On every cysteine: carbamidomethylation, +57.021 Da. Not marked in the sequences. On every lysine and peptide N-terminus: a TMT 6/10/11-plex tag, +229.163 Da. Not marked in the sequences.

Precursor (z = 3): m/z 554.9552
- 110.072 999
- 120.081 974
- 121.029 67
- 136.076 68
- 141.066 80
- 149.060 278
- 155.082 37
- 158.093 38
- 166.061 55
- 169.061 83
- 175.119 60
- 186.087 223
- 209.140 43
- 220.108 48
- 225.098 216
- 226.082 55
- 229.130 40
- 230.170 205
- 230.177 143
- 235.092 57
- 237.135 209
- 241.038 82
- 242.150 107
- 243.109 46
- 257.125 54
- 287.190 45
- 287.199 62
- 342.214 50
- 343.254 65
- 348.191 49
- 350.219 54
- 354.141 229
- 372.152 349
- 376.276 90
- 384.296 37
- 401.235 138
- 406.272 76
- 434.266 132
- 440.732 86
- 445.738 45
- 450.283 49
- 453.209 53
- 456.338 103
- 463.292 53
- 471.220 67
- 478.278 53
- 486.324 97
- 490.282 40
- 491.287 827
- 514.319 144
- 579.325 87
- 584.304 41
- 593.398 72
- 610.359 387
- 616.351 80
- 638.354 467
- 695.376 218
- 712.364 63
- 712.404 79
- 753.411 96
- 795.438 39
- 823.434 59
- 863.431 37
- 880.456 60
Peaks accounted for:
y2+ +SE 235.092
y3+ +H 372.152
y4+ +V 471.220
y5+ +L 584.304
y7+ +GA 712.364
b1+ +G 287.190
b2+ +F 434.266
b3+ +G 491.287
b4+ +F 638.354
b5+ +G 695.376
b6+ +Q 823.434
b7+ +G 880.456
y3-H2O+ 354.141
y4-H2O+ 453.209
b7-NH3+ 863.431
a2+ 406.272
a3+ 463.292
a4+ 610.359
a6+ 795.438
internal-GQ-CO 158.093
internal-GQ 186.087
internal-VH-CO 209.140
internal-HS 225.098
internal-VH 237.135
internal-GAL 242.150
internal-GQG 243.109
internal-QGA 257.125
internal-LVH 350.219
imm. H 110.072
imm. F 120.081
tag ion 230.170
What it could be:
1. GFGFGQGAGALVHSE [almost certain]
Modified residues: only the fixed ones
Chemical formula: C72[13C]4H112N19[15N]O22
Theoretical neutral mass: 1661.8365 Da
Mass error: +4.4 ppm
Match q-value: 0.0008
Protein: Cysteine and glycine-rich protein 1 (CSRP1, P21291)
Protein's organism: Homo sapiens

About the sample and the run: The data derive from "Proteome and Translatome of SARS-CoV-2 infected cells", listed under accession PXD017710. Derived from Homo sapiens. Sample details: run type: fraction series; material: cells; fraction: 7. The peptides result from digestion with trypsin. Fragmentation: HCD; instrument: Q Exactive HF.